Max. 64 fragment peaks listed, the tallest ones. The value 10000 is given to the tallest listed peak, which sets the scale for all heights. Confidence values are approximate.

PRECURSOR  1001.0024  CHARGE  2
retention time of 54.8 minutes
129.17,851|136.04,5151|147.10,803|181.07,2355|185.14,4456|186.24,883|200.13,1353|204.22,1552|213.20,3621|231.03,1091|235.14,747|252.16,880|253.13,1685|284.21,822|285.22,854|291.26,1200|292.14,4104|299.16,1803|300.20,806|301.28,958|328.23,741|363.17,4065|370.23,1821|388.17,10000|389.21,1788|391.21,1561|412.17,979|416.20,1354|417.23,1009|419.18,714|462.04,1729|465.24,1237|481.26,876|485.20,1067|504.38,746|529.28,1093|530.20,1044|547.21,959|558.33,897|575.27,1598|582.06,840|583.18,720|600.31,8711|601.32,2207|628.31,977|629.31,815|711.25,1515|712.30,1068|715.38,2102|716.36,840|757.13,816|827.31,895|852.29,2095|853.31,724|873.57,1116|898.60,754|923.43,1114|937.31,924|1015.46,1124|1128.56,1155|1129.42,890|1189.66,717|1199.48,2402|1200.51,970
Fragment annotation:
129.17,y_1-H2O
136.04,Y immonium
147.10,y_1
185.14,a_2
204.22,y_2
213.20,b_2
291.26,y_3
370.23,y_4-H2O
388.17,y_4
389.21,y_4 iso1
485.20,y_5-H2O
504.38,b_4
547.21,a_5
558.33,b_5-NH3
575.27,b_5
600.31,y_6
601.32,y_6 iso1
715.38,y_7
716.36,y_7 iso1
852.29,y_8
853.31,y_8 iso1
873.57,b_8
1015.46,y_9
1128.56,y_10
1129.42,y_10 iso1
1199.48,y_11
1200.51,y_11 iso1
Match: LVYQAVQALYHDPDPSGK
ID confidence: confident
Theoretical neutral mass: 2000.0003 Da | Cleavages seen: 13 of 17 | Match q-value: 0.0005 | Protein: Transportin-3 (TNPO3, Q9Y5L0) | Residues: 10-27 | Cleavage: one end was not made by the enzyme | Residues the ladder does not order: L1-V2, Y3-Q4, V6-Q7, P13-D14

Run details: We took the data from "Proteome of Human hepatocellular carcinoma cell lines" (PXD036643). Sample: Homo sapiens. Sample conditions: run type: fraction series; strain: HCCLM3; material: cultured cells; health: hepatocellular carcinoma; medium: DMEM with 10% fetal bovine serum; extract: whole-cell lysate tryptic peptides, high-pH reversed-phase fractionated; fraction: 6. The proteins had been digested by trypsin. Spectra from Q Exactive HF, fragmentation method HCD. Fragment masses are of low resolution, good to about 0.5 m/z.